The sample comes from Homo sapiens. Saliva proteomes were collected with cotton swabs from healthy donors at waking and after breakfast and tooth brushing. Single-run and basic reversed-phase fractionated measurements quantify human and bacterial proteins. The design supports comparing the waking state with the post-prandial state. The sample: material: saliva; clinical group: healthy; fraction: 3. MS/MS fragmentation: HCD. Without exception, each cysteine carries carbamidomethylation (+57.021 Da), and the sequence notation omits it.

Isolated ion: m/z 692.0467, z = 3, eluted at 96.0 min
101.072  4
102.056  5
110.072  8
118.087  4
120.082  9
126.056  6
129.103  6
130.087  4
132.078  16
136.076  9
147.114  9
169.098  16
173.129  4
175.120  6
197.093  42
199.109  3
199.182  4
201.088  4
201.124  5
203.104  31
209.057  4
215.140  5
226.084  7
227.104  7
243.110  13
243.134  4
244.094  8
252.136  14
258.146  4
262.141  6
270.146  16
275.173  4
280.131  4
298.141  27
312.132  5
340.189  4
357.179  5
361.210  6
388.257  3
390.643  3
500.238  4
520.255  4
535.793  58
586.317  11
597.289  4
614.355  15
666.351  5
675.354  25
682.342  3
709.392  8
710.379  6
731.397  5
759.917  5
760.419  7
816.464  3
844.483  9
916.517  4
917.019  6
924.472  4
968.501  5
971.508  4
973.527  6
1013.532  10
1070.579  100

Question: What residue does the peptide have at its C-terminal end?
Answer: Lysine, i.e. K.

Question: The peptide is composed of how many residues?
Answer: The peptide is 18 residues long.

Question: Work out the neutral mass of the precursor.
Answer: The m/z less the proton mass (1.00728), all multiplied by 3, is 2073.118 Da.

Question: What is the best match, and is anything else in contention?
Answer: NQSLLTPLHVEIDPEIQK
Confidence: 0.99

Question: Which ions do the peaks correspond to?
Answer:
1070.579,y9
535.793,y9++
614.355,y5
243.110,b2
147.114,y1
110.072,imm H
709.392,y12++
226.084,b2-NH3
760.419,y13++ isotope
917.019,y16++ isotope
129.103,y1-H2O
102.056,imm E
759.917,y13++
312.132,b3-H2O
916.517,y16++
130.087,y1-NH3
258.146,y2-NH3
971.508,y8
340.189,internal-PEI
101.072,imm Q
275.173,y2
816.464,y14++
388.257,y3

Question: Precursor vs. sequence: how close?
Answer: The calculated value is m/z 692.0441, and the resulting error is +3.7 ppm.